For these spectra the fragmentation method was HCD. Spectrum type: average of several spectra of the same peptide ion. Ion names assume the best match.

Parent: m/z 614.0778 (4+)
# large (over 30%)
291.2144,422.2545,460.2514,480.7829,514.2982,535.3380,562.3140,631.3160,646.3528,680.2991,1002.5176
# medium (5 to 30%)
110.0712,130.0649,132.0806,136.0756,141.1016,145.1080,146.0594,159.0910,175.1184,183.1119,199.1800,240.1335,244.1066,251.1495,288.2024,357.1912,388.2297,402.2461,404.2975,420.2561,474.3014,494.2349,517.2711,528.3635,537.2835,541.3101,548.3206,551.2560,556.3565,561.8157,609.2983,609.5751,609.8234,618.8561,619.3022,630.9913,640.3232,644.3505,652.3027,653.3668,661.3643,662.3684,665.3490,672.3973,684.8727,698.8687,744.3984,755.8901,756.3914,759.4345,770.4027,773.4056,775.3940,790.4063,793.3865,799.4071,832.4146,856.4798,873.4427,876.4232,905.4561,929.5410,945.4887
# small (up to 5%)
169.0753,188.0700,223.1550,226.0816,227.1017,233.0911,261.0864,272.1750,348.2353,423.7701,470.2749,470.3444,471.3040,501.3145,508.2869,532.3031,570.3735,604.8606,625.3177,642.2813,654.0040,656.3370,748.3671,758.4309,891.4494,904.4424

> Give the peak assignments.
{"291.2144": "y1 +K(itraq4)", "422.2545": "y2 +M", "535.3380": "y3 +L", "672.3973": "y4 +H", "759.4345": "y5 +S", "856.4798": "y6 +P", "609.2983": "y9^2 +C(cam)NS", "665.3490": "y14^3", "460.2514": "b3 +(itraq4)-LSD", "480.7829": "b6^2 +LK(itraq4)D", "562.3140": "b7^2 +Y", "618.8561": "b8^2 +I", "698.8687": "b9^2 +C(cam)", "755.8901": "b10^2 +N", "799.4071": "b11^2 +S", "891.4494": "b13^2 +PS", "640.3232": "b14^3 +H", "790.4063": "b11-18^2", "609.5751": "parent-18^4", "609.8234": "parent-17^4", "501.3145": "internal DLK(itraq4)", "110.0712": "imm H", "136.0756": "imm Y", "145.1080": "tag ion", "756.3914": "b10^2 M+1"}

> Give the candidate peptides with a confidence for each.
(itraq4)-LSDLK(itraq4)DYIC(cam)NSPSHLMK(itraq4)
Est. probability: 99%

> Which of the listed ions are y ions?
y1, y2, y3, y4, y5, y6, y9 and y14.

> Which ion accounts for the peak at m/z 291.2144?
The identity of the m/z 291.2144 peak is y1: the last residue (K), charge 1+.

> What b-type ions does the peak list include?
b3, b6, b7, b8, b9, b10, b11, b13 and b14.